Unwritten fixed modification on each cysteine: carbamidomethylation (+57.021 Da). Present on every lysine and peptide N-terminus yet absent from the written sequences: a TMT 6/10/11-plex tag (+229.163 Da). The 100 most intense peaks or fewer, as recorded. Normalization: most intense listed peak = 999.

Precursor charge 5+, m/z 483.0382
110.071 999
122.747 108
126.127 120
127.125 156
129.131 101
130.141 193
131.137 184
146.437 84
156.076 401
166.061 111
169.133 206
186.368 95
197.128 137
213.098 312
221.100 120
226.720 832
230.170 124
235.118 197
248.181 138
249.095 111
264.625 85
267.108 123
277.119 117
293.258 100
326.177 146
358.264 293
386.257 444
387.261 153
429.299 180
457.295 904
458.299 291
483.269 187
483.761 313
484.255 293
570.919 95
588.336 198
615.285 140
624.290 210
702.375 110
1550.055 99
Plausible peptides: {"GVAMNPVEHPHGGGNHQHIGH": "90%"}
Modified residues: only the fixed ones
Monoisotopic mass: 2410.1664 Da
Explained intensity: 68%
Measured neutral mass: 2410.155 Da
Matched peaks: 156.076 = y1, 213.098 = y2, 326.177 = y3, 624.290 = y12 2+, 386.257 = b2, 457.295 = b3, 588.336 = b4, 702.375 = b5, 358.264 = a2, 429.299 = a3, 169.133 = internal-PV-CO, 197.128 = internal-PV, 235.118 = internal-HP, 249.095 = internal-EH-H2O, 267.108 = internal-EH, 110.071 = immonium H, 230.170 = intact tag, 126.127 = reporter, 127.125 = reporter, 129.131 = reporter, 130.141 = reporter, 131.137 = reporter, 387.261 = b2 isotope, 458.299 = b3 isotope

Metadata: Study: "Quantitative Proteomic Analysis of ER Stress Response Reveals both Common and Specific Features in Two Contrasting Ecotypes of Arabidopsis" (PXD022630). The sample was prepared from Arabidopsis thaliana. Sample details: material: whole seedlings. The digesting enzyme was trypsin. Acquisition: HCD on Q Exactive.